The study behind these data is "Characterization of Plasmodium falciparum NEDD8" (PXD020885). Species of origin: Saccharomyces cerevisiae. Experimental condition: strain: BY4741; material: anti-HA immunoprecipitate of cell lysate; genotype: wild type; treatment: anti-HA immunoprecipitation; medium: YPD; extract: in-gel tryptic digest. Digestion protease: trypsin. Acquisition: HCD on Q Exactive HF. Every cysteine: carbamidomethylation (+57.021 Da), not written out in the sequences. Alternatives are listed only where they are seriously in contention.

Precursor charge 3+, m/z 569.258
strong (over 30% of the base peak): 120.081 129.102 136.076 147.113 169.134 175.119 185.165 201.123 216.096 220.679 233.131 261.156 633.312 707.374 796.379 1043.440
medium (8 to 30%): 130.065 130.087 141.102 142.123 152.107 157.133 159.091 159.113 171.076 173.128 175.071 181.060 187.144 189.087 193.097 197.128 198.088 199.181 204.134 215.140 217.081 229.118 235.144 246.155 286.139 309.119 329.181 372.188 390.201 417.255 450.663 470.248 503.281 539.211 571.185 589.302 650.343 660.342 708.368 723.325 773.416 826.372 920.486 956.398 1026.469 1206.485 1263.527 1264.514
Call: ITDLGYSCYYSHAR (confidence 99%)
Mods: only the fixed ones
Cleavages seen: 10 of 13
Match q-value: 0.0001
Source protein: ATP-dependent RNA helicase DHH1 (DHH1, P39517)
Position in protein: 303-316
Protein's organism: Saccharomyces cerevisiae
Measured neutral mass: 1704.752 Da
Order not fixed by the main ion series: I1-T2, D3-L4, S11-H12
Identified fragments: 175.119 y1 | 246.155 y2 | 470.248 y4 | 633.312 y5 | 796.379 y6 | 956.398 y7 | 1043.440 y8 | 1206.485 y9 | 1263.527 y10 | 215.140 b2 | 197.128 b2-H2O | 187.144 a2 | 286.139 int. DLG | 136.076 Y immonium